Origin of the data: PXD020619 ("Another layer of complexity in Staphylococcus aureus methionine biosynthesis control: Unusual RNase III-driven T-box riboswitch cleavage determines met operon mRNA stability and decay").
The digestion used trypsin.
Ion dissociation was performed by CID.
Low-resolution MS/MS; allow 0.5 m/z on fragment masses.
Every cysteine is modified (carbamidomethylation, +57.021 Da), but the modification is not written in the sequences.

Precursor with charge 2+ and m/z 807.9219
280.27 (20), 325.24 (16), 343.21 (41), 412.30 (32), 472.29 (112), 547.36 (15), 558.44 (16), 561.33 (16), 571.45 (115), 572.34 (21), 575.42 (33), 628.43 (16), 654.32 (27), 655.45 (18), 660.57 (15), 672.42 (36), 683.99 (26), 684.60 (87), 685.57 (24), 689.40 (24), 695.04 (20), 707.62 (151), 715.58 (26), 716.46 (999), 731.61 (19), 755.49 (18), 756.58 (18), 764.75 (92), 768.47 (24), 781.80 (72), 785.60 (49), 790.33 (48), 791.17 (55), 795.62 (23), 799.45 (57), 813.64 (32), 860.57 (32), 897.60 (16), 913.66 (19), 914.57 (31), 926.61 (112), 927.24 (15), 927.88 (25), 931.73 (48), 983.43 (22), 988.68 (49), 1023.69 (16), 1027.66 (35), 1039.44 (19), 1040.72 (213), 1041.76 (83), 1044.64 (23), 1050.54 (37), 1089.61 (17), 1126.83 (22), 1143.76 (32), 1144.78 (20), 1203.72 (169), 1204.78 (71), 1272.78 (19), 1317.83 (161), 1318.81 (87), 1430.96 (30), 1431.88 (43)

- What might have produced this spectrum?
  1) SPINYNLELVESAR(+10) 99%

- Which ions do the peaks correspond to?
    280.27 b3-H2O
  343.21 y3
  412.30 b4
  472.29 y4
  558.44 b5-NH3
  571.45 y5
  572.34 y5 isotope
  575.42 b5
  672.42 b6-NH3
  684.60 y6
  685.57 y6 isotope
  689.40 b6
  764.75 y13(2+)
  785.60 b7-NH3
  795.62 y7-H2O
  813.64 y7
  914.57 b8-NH3
  926.61 y8
  931.73 b8
  1027.66 b9-NH3
  1040.72 y9
  1041.76 y9 isotope
  1044.64 b9
  1126.83 b10-NH3
  1143.76 b10
  1144.78 b10 isotope
  1203.72 y10
  1204.78 y10 isotope
  1272.78 b11
  1317.83 y11
  1318.81 y11 isotope

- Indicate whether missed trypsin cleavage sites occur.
  Zero.